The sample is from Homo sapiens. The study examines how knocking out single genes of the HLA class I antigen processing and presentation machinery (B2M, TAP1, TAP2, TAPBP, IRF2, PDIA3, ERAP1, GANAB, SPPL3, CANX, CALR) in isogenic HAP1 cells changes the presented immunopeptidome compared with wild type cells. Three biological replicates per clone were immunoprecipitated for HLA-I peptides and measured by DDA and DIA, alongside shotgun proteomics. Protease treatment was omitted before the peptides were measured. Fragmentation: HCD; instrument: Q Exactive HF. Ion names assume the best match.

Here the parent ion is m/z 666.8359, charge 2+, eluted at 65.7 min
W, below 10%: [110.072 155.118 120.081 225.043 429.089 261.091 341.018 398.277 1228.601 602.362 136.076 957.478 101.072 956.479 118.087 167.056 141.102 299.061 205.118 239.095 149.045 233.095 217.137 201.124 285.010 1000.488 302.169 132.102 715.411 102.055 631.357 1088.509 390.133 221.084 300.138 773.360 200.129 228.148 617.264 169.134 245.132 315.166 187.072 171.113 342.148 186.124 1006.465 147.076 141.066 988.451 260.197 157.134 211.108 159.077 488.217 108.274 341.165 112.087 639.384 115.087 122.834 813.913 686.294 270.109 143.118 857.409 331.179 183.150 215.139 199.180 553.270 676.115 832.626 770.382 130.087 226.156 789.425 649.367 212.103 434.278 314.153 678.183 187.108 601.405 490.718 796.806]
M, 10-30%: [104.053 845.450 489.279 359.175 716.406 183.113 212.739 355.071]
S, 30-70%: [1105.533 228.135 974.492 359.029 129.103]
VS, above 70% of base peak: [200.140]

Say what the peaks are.
118.087  y1
205.118  y2
489.279  y4
602.362  y5
716.406  y6
845.450  y7
974.492  y8
1105.533  y9
553.270  y9 2+
228.135  b2
359.175  b3
488.217  b4
617.264  b5
1000.488  b8
187.108  y2-H2O
315.166  y3-H2O
956.479  y8-H2O
1088.509  y9-NH3
211.108  b2-NH3
341.165  b3-H2O
342.148  b3-NH3
200.140  a2
331.179  a3
217.137  int(LM-CO)
233.095  int(ME-CO)
245.132  int(LM)
261.091  int(ME)
390.133  int(MEE)
101.072  imm(Q)
102.055  imm(E)
104.053  imm(M)
112.087  imm(R-NH3)
957.478  y8-H2O M+1

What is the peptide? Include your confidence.
NLMEENIRQSV - confident

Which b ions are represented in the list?
b2, b3, b4, b5 and b8.

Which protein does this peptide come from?
Atlastin-2 (ATL2, Q8NHH9), residues 552 to 562.